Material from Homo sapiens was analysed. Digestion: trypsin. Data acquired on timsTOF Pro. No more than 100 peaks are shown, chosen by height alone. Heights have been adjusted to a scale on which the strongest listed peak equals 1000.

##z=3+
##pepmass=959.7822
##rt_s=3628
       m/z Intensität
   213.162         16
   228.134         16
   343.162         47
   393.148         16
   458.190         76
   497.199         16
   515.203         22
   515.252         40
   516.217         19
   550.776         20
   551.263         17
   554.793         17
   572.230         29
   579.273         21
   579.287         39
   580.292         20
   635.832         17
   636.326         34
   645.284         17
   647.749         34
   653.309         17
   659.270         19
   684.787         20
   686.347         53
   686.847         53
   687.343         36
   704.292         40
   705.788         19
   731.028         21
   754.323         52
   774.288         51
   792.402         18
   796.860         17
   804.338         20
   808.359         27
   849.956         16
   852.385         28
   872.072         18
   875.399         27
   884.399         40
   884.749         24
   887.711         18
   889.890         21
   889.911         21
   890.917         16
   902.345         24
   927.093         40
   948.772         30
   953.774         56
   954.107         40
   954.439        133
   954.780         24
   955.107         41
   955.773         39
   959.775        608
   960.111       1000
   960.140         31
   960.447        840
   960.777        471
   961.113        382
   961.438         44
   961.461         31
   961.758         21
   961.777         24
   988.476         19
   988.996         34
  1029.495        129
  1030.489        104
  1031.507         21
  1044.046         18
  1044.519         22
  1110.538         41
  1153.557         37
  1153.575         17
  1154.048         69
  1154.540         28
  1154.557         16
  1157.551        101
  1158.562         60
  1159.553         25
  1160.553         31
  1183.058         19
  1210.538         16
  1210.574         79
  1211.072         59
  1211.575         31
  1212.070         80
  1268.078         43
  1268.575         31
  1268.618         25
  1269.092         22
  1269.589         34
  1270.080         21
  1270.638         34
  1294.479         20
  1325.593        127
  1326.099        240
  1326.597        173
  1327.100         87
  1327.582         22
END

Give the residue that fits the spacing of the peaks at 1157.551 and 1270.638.
Delta = 113.087; match: leucine or isoleucine (L/I) (residue mass 113.084).

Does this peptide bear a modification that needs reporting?
Yes, it bears propionamide on C23.

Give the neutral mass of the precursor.
Result 2876.325 Da; calc: (m/z − 1.00728) × 3.

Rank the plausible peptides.
VQDDGGSDQNYDIVTIGAPAAHC[Propionamide]QGFK (0.99)

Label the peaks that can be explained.
  960.111 precursor+++ isotope
  960.447 precursor+++ 2nd isotope
  959.775 precursor+++
  960.777 precursor+++ 3rd isotope
  1326.099 y25++ isotope
  1326.597 y25++ 2nd isotope
  954.439 precursor-H2O+++ 2nd isotope
  1029.495 y9
  1325.593 y25++
  1157.551 y11
  1327.100 y25++ 3rd isotope
  1212.070 y23++ 3rd isotope
  1210.574 y23++
  458.190 b4
  1158.562 y11 isotope
  1211.072 y23++ isotope
  953.774 precursor-H2O+++
  686.847 y13++ isotope
  686.347 y13++
  774.288 b8
  343.162 b3
  1268.078 y24++
  954.107 precursor-H2O+++ isotope
  515.252 y9++
  1153.557 y21++
  687.343 y13++ 2nd isotope
  1270.638 y12
  1211.575 y23++ 2nd isotope
  1268.575 y24++ isotope
  572.230 b6
  954.780 precursor-H2O+++ 3rd isotope
  902.345 b9
  515.203 b5
  579.273 y11++
  1294.479 b12
  550.776 y10++
  988.476 y18++
  659.270 b7
  653.309 y5
  635.832 y12++
  228.134 b2
  497.199 b5-H2O

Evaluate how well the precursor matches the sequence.
The computed m/z is 959.7751; the error is therefore +7.4 ppm.